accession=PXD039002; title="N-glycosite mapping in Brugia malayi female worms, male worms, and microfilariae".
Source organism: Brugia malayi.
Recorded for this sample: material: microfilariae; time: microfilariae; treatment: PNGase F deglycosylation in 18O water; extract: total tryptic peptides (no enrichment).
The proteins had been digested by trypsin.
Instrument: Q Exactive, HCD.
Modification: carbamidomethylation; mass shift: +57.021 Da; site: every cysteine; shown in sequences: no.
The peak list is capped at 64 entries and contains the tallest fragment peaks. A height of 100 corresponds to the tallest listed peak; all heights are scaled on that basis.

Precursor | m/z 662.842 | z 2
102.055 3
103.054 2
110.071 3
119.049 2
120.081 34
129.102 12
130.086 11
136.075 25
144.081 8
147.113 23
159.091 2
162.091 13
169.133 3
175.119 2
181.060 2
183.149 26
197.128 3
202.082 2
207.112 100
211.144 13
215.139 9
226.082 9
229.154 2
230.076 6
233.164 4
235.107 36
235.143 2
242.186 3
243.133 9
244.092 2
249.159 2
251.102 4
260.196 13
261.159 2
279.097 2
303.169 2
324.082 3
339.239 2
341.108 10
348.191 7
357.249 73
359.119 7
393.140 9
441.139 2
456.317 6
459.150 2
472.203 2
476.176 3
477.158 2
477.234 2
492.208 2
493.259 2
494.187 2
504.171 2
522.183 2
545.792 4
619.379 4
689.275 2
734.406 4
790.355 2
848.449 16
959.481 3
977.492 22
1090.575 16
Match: SFIENDYVPLK
Confidence in the match: 0.99
Lower-ranked matches: nothing close
Mods: none
Formula: C62H93N13O19
Theoretical neutral mass: 1323.6711 Da
Explained intensity: 90%
Bonds covered: 9 of 10
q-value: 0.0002
Protein's organism: Brugia malayi
Neutral mass: 1323.669 Da
Identified fragments: y1 147.113; y2 260.196; y3 357.249; y4 456.317; y5 619.379; y6 734.406; y7 848.449; y8 977.492; y9 1090.575; y9²⁺ 545.792; b2 235.107; b3 348.191; b4 477.234; y1-H2O 129.102; y1-NH3 130.086; y2-H2O 242.186; y3-H2O 339.239; y8-H2O 959.481; b6-NH3 689.275; a2 207.112; internal VP-CO 169.133; internal PL-CO 183.149; internal VP 197.128; internal ND-CO 202.082; internal PL 211.144; internal IE-CO 215.139; internal EN-H2O 226.082; internal ND 230.076; internal FI-CO 233.164; internal IE 243.133; internal EN 244.092; internal DY-CO 251.102; internal FI 261.159; internal DY 279.097; internal END-H2O 341.108; internal END 359.119; internal NDY 393.140; internal IEND 472.203; internal NDYV 492.208; internal ENDY 522.183; E immonium 102.055; F immonium 120.081; Y immonium 136.075